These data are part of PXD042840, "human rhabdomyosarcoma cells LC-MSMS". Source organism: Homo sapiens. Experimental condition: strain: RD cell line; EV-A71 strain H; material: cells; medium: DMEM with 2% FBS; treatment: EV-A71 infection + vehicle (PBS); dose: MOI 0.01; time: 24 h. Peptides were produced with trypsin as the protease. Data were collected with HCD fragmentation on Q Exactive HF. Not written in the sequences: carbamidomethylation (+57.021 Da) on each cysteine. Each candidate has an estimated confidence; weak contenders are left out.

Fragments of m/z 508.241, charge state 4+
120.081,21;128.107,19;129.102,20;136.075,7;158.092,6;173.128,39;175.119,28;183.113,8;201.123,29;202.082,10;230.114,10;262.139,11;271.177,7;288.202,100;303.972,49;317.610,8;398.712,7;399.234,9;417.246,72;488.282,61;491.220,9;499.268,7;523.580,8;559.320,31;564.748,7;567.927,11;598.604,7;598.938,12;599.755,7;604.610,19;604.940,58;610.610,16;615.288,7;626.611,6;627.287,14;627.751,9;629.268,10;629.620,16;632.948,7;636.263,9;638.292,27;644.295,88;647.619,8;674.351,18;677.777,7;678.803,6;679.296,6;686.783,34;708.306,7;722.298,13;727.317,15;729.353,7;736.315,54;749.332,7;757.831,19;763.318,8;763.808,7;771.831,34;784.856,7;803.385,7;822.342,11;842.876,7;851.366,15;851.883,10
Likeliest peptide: VTQDELKEVFEDAAEIR + a calcium ion in place of two protons (+37.947 Da) (site open)
Conf.: fairly high
Other possibilities: none
From protein: Nucleolin (NCL, P19338); Location: 404-420; Taxon: Homo sapiens
Assigned peaks:
120.081,21 [immonium F];128.107,19 [?];129.102,20 [?];136.075,7 [?];158.092,6 [y1-NH3];173.128,39 [a2];175.119,28 [y1];183.113,8 [b2-H2O];201.123,29 [b2];202.082,10 [?];230.114,10 [TQ internal];262.139,11 [?];271.177,7 [y2-NH3];288.202,100 [y2];303.972,49 [?];317.610,8 [?];398.712,7 [b7-H2O++];399.234,9 [y3-H2O];417.246,72 [y3];488.282,61 [y4];491.220,9 [?];499.268,7 [?];523.580,8 [?];559.320,31 [y5];564.748,7 [?];567.927,11 [y14+++];598.604,7 [?];598.938,12 [?];599.755,7 [y10-H2O++];604.610,19 [?];604.940,58 [?];610.610,16 [y15+++];615.288,7 [?];626.611,6 [?];627.287,14 [?];627.751,9 [?];629.268,10 [?];629.620,16 [?];632.948,7 [?];636.263,9 [?];638.292,27 [?];644.295,88 [y16+++];647.619,8 [?];674.351,18 [y6];677.777,7 [?];678.803,6 [b11++];679.296,6 [?];686.783,34 [?];708.306,7 [?];722.298,13 [?];727.317,15 [b12-H2O++];729.353,7 [y12++];736.315,54 [b12++];749.332,7 [?];757.831,19 [?];763.318,8 [b13-NH3++];763.808,7 [?];771.831,34 [b13++];784.856,7 [?];803.385,7 [y7];822.342,11 [?];842.876,7 [y14-NH3++];851.366,15 [?];851.883,10 [?]